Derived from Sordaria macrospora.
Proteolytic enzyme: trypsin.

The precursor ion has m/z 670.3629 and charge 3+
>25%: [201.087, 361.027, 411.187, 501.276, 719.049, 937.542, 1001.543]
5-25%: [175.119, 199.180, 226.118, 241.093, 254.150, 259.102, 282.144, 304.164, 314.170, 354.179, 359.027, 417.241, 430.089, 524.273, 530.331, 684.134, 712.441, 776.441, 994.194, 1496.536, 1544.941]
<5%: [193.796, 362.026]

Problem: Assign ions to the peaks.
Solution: y1 at 175.12; y2 at 304.16; y3 at 417.24; y4 at 530.33; y6 at 776.44; y8 at 1001.54; y8 2+ at 501.28; b3 at 282.14; b4 at 411.19; b5 at 524.27; y6-CH4SO at 712.44; y8-CH4SO at 937.54; a3 at 254.15; int. AE at 201.09; int. PQ at 226.12; int. GNS-H2O at 241.09; int. GNS at 259.10; int. AEL at 314.17

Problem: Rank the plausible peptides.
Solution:
1. [-17.0265]-QVAELIGNSLPQM[+15.9949]VILER | 99%

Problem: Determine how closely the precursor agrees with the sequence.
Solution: The computed m/z is 670.3627; the error is therefore +0.3 ppm.

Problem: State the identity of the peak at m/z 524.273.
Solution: For m/z 524.273, the assignment is b5: the first 5 residues (QVAEL), charge 1+.

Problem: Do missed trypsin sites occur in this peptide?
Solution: None.

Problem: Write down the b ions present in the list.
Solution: b3, b4 and b5.